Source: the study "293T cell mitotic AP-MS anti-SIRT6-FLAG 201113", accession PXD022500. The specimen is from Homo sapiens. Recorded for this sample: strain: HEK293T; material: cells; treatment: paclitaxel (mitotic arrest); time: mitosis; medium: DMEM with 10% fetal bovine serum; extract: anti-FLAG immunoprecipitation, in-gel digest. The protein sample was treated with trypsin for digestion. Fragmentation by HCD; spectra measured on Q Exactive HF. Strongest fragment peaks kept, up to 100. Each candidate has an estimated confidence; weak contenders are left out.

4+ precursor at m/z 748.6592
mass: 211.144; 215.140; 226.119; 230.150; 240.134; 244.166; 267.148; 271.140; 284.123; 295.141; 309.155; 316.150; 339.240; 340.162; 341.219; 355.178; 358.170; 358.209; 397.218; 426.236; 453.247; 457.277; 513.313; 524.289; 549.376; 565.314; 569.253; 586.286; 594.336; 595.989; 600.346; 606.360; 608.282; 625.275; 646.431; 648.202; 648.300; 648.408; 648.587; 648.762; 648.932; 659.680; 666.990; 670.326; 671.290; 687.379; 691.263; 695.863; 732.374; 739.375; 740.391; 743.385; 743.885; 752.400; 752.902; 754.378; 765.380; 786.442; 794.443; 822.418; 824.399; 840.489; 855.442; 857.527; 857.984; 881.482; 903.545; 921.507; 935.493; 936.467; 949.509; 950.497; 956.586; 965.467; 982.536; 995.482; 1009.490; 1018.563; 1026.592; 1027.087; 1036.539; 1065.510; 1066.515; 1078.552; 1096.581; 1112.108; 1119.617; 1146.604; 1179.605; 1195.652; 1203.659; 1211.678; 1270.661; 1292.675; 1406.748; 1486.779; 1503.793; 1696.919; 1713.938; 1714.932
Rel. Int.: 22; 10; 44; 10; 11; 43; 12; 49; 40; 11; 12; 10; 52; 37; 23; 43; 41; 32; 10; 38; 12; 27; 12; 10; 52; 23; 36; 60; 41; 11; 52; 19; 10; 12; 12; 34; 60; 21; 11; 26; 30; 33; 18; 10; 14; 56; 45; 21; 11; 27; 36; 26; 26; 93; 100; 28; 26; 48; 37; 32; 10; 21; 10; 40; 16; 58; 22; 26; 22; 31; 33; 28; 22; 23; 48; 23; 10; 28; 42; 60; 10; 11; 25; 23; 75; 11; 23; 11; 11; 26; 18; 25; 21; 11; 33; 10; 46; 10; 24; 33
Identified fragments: 244.166 [y2], 358.209 [y3], 457.277 [y4], 594.336 [y5], 794.443 [y7], 881.482 [y8], 982.536 [y9], 1096.581 [y10], 1195.652 [y11], 1406.748 [y13], 1503.793 [y14], 752.400 [y14++], 1713.938 [y16], 921.507 [y17++], 1026.592 [y19++], 1119.617 [y20++], 1203.659 [y22++], 271.140 [b2], 358.170 [b3], 586.286 [b5], 754.378 [b7], 1078.552 [y10-H2O], 1292.675 [y12-NH3], 1486.779 [y14-NH3], 743.385 [y14-H2O++], 743.885 [y14-NH3++], 1696.919 [y16-NH3], 340.162 [b3-H2O], 453.247 [b4-H2O], 569.253 [b5-NH3], 284.123 [DPA internal], 309.155 [PPN internal], 316.150 [SLD internal], 339.240 [PIK internal], 355.178 [PAW internal], 549.376 [PIKPL internal], 565.314 [PAWPI internal], 646.431 [PIKPLP internal], 752.902 [y14++ 13C], 1027.087 [y19++ 13C], 1714.932 [y16 13C]
Proposed peptide: [+57.0215]-VNSLDPAWPIKPLPPNVNTSSIHVNPK
Assignment confidence: 70%
Other contenders: anything else 30%
Precursor neutral mass: 2990.608 Da